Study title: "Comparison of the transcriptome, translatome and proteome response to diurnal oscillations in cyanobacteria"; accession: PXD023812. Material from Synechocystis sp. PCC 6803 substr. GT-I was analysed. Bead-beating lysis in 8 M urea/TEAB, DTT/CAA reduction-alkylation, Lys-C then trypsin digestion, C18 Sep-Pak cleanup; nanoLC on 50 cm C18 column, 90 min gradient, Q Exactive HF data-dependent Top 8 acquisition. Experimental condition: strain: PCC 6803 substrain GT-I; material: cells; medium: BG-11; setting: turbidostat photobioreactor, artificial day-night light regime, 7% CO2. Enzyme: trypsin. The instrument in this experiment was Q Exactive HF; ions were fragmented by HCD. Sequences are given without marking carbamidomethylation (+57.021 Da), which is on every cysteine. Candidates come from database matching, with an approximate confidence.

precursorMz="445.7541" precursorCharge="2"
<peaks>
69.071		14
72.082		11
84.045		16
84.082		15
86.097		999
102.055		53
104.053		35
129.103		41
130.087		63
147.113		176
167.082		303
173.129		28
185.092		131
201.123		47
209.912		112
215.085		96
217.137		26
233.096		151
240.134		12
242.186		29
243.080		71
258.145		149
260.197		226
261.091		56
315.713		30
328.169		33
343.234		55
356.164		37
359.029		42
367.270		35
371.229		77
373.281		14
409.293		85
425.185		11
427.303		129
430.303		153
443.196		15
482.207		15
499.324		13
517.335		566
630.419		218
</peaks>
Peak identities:
ion	m/z
y1	147.113
y2	260.197
y3	373.281
y4	430.303
y5	517.335
y6	630.419
y6++	315.713
b2	261.091
y1-H2O	129.103
y1-NH3	130.087
y2-H2O	242.186
y5-H2O	499.324
b2-H2O	243.080
b3-H2O	356.164
b4-H2O	443.196
a1	102.055
a2	233.096
int IS-CO	173.129
int IS	201.123
int ISG-H2O	240.134
int ISG	258.145
int ISGI	371.229
imm(E-H2O)	84.045
imm(K-NH3)	84.082
imm(L/I)	86.097
imm(M)	104.053
Candidate: EMISGILK
Confidence: near certain, 99%
Also possible: none in contention
Mods: none
Formula: C39H71N9O12S
Share of listed intensity explained: 75%
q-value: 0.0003
Taxon: Synechocystis sp.
Neutral mass: 889.494 Da
Stretches of unproven order: E1-M2